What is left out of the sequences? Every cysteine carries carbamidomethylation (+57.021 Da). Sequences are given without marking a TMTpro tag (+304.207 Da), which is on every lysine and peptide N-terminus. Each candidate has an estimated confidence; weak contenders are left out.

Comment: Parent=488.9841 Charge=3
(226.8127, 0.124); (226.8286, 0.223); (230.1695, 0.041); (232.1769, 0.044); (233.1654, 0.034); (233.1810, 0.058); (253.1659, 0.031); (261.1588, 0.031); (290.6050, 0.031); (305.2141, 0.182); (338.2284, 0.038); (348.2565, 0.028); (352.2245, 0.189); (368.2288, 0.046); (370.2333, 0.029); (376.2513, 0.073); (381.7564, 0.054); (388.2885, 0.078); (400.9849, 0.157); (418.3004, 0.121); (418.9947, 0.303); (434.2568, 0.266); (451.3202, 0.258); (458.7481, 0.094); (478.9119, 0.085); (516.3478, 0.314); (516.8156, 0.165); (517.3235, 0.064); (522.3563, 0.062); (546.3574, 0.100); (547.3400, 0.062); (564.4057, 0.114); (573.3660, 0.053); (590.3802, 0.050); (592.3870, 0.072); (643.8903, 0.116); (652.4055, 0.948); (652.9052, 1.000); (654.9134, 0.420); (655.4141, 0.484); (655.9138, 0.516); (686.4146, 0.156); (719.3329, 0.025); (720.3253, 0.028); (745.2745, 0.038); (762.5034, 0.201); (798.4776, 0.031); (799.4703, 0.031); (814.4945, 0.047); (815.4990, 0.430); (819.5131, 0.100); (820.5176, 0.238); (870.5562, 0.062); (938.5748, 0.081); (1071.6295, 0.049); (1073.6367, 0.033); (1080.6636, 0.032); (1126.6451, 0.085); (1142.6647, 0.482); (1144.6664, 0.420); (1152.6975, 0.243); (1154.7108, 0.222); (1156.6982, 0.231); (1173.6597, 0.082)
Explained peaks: 451.3202: y1 +K; 564.4057: y2 +L; 762.5034: y4 +PT; 381.7564: y4^2; 516.3478: y6^2 +LR; 434.2568: b1 +E; 547.3400: b2 +L; 352.2245: b3^2 +R; 686.4146: b3-NH3; 305.2141: whole tag
Putative peptide: ELRPTLK
How sure: good, 95%
Mods: only the fixed ones
Calculated monoisotopic mass: 1463.9321 Da
Backbone bonds with an ion: 5 of 6
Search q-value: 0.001
Source protein: Uncharacterized protein (Bd3025, Q6MIX0)
Location: 221-227
Residues the ladder does not order: P4-T5

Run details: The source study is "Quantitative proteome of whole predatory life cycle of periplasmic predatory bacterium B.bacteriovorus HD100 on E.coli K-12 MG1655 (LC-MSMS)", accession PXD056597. The sample was taken from Bdellovibrio bacteriovorus HD100. The sample: strain: HD100 and K-12 MG1655; material: cell pellet; genotype: wild type; medium: Ca/HEPES buffer. The digestion used trypsin. The instrument used was Orbitrap Fusion Lumos.